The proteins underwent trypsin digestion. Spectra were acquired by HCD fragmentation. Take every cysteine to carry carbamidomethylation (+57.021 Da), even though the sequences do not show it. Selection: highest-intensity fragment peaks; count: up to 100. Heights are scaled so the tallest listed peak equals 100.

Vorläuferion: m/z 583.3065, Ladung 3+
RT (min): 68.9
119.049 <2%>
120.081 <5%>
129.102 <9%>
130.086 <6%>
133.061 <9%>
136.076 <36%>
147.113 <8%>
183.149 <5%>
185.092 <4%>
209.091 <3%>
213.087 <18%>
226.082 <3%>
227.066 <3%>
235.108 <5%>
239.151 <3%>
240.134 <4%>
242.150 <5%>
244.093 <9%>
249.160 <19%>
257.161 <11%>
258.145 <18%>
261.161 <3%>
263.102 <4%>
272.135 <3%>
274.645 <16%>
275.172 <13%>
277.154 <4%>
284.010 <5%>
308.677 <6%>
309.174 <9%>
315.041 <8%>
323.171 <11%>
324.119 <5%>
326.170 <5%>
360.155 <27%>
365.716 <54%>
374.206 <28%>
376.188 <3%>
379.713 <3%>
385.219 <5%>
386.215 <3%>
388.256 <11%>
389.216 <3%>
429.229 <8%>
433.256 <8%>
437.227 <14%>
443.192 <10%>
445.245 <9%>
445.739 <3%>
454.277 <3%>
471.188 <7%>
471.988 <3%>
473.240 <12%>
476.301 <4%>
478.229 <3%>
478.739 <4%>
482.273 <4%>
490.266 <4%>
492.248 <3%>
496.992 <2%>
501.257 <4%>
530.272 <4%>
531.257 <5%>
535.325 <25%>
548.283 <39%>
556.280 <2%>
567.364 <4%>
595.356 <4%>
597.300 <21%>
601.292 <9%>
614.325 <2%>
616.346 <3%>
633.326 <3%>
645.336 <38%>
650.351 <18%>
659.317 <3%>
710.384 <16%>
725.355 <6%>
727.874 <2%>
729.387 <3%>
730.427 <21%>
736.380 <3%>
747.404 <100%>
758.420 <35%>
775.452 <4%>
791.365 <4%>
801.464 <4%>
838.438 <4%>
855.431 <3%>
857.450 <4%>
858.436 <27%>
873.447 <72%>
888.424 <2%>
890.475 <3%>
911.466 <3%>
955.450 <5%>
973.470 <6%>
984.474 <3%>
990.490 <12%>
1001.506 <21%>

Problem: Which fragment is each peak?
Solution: y6+ = 747.40, b7+ = 873.45, b4+ = 548.28, b5+ = 645.34, Y immonium = 136.08, b6+ = 758.42, y6++ = 374.21, internal PDF = 360.16, y7-NH3+ = 858.44, y4+ = 535.33, a6+ = 730.43, b8+ = 1001.51, a2+ = 249.16, internal DP = 213.09, y5+ = 650.35, y2-NH3+ = 258.15, b4++ = 274.65, b7++ = 437.23, y2+ = 275.17, y8+ = 990.49, internal PDFL = 473.24, b5++ = 323.17, y2-H2O+ = 257.16, y3+ = 388.26, internal DQ = 244.09, y1-H2O+ = 129.10, b3+ = 433.26, y7-H2O++ = 429.23, y1+ = 147.11, y8-NH3+ = 973.47, y1-NH3+ = 130.09, internal DPL = 326.17, internal LRD = 385.22, F immonium = 120.08, b4-NH3+ = 531.26, internal LQ = 242.15, internal DF-CO = 235.11, y7-H2O+ = 857.45, b2+ = 277.15, internal DP-CO = 185.09, internal DF = 263.10, b4-H2O+ = 530.27, internal LRDP = 482.27, b8++ = 501.26, b7-H2O+ = 855.43, internal RD = 272.14, y12++ = 736.38, y6-H2O+ = 729.39, b8-H2O++ = 492.25, y5-NH3+ = 633.33, internal FLQ = 389.22, internal DFL = 376.19, b6++ = 379.71, b8-NH3+ = 984.47, internal FL = 261.16, y12-NH3++ = 727.87

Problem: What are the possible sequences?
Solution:
1. YLRDPLDQPDFLQK - 99%

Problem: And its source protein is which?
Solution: Stabilizer of axonemal microtubules 4 (SAXO4, Q7Z5V6), residues 183 to 196.

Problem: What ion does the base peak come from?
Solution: m/z 747.404 is identified as y6+, representing the last 6 residues (PDFLQK), charge 1+.

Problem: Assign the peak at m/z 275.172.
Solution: The peak at m/z 275.172 belongs to y2+, i.e. the last 2 residues (QK), charge 1+.

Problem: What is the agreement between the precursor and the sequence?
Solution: m/z calculated: 583.3053. Resulting error: +2.0 ppm.